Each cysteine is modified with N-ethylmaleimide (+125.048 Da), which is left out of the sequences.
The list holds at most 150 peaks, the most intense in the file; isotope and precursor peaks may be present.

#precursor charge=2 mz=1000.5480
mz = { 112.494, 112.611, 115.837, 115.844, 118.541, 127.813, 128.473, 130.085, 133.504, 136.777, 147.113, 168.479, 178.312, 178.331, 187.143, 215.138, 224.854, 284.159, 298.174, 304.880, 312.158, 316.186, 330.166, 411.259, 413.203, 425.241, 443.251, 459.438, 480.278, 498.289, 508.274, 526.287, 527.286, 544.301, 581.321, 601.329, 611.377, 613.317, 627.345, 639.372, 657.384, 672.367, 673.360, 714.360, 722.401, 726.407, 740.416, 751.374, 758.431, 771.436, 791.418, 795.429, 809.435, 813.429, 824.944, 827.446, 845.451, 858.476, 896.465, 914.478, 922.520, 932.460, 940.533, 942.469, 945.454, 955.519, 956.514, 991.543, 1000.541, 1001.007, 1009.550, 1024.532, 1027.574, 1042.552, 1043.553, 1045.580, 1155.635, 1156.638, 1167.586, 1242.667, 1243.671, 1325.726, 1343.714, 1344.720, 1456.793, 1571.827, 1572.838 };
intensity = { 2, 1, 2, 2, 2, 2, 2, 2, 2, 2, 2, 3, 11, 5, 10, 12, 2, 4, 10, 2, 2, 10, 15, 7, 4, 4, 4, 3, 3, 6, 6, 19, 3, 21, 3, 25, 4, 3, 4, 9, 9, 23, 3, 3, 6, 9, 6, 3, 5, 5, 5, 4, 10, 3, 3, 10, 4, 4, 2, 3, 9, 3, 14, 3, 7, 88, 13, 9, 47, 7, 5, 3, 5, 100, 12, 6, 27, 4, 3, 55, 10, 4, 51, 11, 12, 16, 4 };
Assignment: TLTLDLTSLSPSVAGPNSVK
Posterior probability: 0.99
Modifications: none | Precursor mass error: -1.1 ppm | Explained intensity: 74% | Backbone bonds with an ion: 15 of 19 | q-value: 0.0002 | Residues whose order the peaks leave open: T1-L2, P16-V19
Interpreted peaks: y11 (1042.552), y10 (955.519), y13 (1242.667), y14 (1343.714), y12 (1155.635), y6 (601.329), y7 (672.367), b5 (544.301), b5-18 (526.287), y16 (1571.827), internal-TLD (330.166), b9-18 (940.533), y11 13C (1043.553), b15 (1456.793), b2 (215.138), y14 13C (1344.720), a2 (187.143), b3 (316.186), b3-18 (298.174), b8-18 (827.446), y13 13C (1243.671), precursor-18^2 (991.543), b6-18 (639.372), b6 (657.384), b4-18 (411.259), b10 (1045.580), b7-18 (740.416), b10-18 (1027.574), b7 (758.431), y8 (771.436), y12 13C (1156.638), internal-LTLD (443.251), y9 (858.476), internal-PSV (284.159), y16 13C (1572.838), b5-18 13C (527.286), y13-17^2 (613.317), y11-18 (1024.532), y1 (147.113), internal-TLD-18 (312.158), y1-17 (130.085)

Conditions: The study's record names Yarrowia lipolytica and Rhodotorula toruloides. Proteins were cut into peptides with trypsin. The experiment used HCD for fragmentation.